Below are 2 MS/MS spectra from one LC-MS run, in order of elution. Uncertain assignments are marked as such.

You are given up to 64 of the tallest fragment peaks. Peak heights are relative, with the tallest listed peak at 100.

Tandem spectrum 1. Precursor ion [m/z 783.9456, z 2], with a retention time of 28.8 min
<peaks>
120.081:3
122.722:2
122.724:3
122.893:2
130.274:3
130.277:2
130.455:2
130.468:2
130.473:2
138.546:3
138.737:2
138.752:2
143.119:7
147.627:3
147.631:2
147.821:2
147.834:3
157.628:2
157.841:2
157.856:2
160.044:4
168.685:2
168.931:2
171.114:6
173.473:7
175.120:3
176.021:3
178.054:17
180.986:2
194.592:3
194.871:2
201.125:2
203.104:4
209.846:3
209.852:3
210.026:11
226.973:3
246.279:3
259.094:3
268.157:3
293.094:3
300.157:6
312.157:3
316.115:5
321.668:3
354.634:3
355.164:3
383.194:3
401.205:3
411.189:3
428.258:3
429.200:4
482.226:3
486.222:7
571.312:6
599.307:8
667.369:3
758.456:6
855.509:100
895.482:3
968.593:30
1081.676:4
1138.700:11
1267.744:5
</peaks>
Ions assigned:
175.120: y1
758.456: y8
855.509: y9
428.258: y9²⁺
968.593: y10
1081.676: y11
1138.700: y12
1267.744: y13
171.114: b2
300.157: b3
429.200: b4
486.222: b5
599.307: b6
411.189: b4-H2O
143.119: a2
401.205: a4
571.312: a6
201.125: internal SL
259.094: internal EE
316.115: internal EEG
Candidates: {"AVEEGILPGGGVSLLR": 0.99}

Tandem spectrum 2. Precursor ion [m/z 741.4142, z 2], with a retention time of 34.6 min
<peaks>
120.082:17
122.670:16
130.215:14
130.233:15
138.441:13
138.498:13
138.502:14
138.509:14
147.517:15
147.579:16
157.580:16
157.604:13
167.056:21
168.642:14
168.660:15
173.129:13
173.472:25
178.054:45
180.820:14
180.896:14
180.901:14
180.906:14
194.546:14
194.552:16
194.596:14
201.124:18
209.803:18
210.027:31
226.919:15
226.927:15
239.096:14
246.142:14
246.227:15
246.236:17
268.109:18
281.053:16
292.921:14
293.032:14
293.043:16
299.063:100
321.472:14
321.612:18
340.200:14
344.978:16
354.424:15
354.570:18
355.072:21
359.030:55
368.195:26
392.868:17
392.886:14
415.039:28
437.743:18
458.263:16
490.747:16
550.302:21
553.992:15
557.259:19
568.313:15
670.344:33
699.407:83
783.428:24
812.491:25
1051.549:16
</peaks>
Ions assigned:
699.407: y8
812.491: y9
557.259: b6
670.344: b7
783.428: b8
1051.549: b12
Candidates: {"AAVEEGILPGGGVSLL": 0.75}

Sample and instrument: The specimen is from Candidatus Kuenenia stuttgartensis. Cell extract of the anammox bacterium Kuenenia stuttgartiensis strain CSTR1 was separated by size exclusion chromatography into 0.5 mL fractions. Each fraction and the crude extract were analysed by shotgun proteomics to map protein elution profiles. French press lysis, SEC (Superdex 200, 100 mM ammonium bicarbonate), GAPDH internal standard, DTT/IAA, trypsin digestion, C18 desalting, nano-LC-MS/MS on Orbitrap Fusion, 60 min gradient. Recorded for this sample: run type: fraction series; strain: CSTR1; material: cell extract; extract: size exclusion fraction F4 (0.5 mL); fraction: F4. The protein sample was treated with trypsin for digestion. MS/MS on Orbitrap Fusion, fragmentation by HCD.